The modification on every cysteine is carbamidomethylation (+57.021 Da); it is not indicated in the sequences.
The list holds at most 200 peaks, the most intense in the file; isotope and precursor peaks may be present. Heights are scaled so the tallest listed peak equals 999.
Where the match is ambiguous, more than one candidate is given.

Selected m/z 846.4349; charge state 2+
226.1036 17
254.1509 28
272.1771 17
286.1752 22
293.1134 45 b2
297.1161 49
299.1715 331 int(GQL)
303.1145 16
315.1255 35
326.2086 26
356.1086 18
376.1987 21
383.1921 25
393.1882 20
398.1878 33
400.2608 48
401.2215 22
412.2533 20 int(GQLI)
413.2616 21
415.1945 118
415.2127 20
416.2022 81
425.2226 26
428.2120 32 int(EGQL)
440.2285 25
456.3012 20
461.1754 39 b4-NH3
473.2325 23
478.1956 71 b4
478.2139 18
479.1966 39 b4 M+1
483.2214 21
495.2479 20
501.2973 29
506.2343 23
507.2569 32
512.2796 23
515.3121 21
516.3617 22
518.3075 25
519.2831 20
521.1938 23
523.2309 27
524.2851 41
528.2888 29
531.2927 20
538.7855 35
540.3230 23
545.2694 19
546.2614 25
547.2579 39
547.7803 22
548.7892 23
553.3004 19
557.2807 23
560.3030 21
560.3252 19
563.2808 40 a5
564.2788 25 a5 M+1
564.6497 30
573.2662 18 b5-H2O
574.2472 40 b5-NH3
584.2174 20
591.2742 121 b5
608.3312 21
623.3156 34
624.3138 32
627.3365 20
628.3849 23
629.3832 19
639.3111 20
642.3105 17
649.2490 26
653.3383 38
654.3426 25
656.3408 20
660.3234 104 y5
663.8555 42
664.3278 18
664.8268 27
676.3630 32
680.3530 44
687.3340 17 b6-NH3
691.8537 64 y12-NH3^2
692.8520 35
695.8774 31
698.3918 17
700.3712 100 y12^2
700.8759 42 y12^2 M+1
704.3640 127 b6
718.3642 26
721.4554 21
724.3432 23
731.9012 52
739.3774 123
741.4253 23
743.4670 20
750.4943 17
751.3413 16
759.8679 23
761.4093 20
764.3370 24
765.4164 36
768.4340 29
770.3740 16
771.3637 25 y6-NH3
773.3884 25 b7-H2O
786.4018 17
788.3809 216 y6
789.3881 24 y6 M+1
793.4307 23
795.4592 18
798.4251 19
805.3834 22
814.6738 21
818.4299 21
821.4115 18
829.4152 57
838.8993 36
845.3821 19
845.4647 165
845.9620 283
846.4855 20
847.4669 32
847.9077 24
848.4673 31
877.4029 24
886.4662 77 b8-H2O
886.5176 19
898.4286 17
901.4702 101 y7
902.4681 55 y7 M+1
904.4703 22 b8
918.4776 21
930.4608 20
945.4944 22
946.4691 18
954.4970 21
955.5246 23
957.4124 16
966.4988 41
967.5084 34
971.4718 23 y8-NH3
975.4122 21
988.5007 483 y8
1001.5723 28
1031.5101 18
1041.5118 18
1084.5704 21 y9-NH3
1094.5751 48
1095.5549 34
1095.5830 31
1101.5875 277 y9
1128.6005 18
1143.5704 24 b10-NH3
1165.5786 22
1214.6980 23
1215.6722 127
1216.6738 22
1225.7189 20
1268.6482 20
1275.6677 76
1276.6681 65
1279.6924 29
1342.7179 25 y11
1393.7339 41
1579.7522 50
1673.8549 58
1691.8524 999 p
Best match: YEGQLISIQQYGHR
Estimated probability: 0.99
Lower-ranked matches: nothing close
Chemical formula: C75H114N22O23
Theoretical neutral mass: 1690.8427 Da
Mass error: +7.4 ppm
Cleavages seen: 8 of 13
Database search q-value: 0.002
Protein match: Fibronectin (Fn1, P11276)
Protein's organism: Mus musculus
Cleavage: one end was not made by the enzyme
Order not shown by the fragments: Y1-E2, Q10-R14

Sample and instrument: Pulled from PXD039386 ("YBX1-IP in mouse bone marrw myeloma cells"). Sample from Mus musculus. Recorded for this sample: material: bone marrow myeloma cells; treatment: immunoprecipitation with anti-YBX1 antibody; extract: YBX1 immunoprecipitate, in-gel trypsin digest. The digest was prepared with trypsin. The spectra come from Q Exactive HF, and fragmentation was by CID.